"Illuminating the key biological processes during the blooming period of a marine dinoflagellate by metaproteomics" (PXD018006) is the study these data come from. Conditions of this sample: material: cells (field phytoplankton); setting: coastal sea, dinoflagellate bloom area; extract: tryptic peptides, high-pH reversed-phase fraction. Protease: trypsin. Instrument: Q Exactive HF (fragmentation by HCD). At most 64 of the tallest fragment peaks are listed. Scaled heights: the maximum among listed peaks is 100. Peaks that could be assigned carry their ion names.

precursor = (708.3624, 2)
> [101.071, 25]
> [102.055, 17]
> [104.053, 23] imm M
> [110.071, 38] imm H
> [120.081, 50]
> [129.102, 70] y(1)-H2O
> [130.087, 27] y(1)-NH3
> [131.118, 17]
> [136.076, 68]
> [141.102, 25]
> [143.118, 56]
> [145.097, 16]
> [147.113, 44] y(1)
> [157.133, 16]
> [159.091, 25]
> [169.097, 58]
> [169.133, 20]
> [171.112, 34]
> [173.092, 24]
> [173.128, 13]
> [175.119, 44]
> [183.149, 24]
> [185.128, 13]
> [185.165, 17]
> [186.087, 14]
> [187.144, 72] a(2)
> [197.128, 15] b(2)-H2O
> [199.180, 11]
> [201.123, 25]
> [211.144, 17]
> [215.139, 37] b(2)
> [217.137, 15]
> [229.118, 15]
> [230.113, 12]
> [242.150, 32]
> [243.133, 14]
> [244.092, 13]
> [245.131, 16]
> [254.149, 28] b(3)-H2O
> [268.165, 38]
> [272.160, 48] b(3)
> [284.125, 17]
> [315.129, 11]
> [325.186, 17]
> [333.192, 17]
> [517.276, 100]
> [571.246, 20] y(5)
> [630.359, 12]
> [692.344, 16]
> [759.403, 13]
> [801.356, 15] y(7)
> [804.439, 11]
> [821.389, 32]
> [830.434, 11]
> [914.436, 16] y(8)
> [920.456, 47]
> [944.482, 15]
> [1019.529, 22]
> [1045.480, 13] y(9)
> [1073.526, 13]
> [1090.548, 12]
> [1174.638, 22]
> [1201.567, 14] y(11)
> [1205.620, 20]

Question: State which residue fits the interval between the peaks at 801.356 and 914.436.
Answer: The step is 113.080; leucine or isoleucine (L/I) has residue mass 113.084 and matches it.

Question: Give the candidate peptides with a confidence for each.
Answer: TLGVMIMVHGDDK
Probability: 90%

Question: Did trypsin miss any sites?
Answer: Missed sites: 0.

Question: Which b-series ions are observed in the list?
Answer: b2 and b3.

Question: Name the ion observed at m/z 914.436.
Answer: The m/z 914.436 peak is y(8), meaning the last 8 residues (IMVHGDDK), charge 1+.